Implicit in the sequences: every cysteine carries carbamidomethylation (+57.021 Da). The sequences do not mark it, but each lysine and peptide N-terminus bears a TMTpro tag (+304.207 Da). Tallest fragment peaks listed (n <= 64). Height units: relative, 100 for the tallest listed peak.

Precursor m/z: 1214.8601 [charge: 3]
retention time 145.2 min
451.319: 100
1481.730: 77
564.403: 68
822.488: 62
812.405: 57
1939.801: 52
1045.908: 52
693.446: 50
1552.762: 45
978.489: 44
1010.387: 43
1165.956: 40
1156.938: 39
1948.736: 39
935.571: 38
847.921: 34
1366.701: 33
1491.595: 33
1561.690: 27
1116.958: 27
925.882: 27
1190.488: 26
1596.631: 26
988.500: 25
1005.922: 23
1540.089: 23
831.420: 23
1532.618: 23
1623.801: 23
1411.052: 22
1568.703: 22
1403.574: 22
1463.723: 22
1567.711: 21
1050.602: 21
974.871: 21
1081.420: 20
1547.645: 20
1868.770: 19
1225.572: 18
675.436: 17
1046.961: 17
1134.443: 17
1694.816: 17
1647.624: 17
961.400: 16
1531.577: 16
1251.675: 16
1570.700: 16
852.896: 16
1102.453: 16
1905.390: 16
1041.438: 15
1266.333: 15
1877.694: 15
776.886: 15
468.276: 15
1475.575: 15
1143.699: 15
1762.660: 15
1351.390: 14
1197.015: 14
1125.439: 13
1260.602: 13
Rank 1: YTFDFS(ph)EEEDDDAAAADDSNDLEELK, probability 80% or Y(ph)TFDFSEEEDDDAAAADDSNDLEELK, probability 15%
Too few site-determining ions to place the modification firmly.
Taxon: Mus musculus
Annotation (best match): y1 +K (451.319); y2 +L (564.403); y3 +E (693.446); y4 +E (822.488); y5 +L (935.571); y6 +D (1050.602); y8 +SN (1251.675); y9 +D (1366.701); y10 +D (1481.730); y11 +A (1552.762); y11^2+ (776.886); y12 +A (1623.801); y12^2+ (812.405); y13^2+ +A (847.921); b1 +Y (468.276); b4 +TFD (831.420); b5 +F (978.489); b8 +S(ph)EE (1403.574); b9 +E (1532.618); b11 +DD (1762.660); b12 +D (1877.694); b13 +A (1948.736); y3-H2O (675.436); y10-H2O (1463.723)

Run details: Sampled organism(s): Mus musculus. Sample conditions: material: bone marrow-derived macrophages. The peptides come from proteins digested with trypsin. Fragmentation was carried out by CID, with Orbitrap Eclipse as the instrument.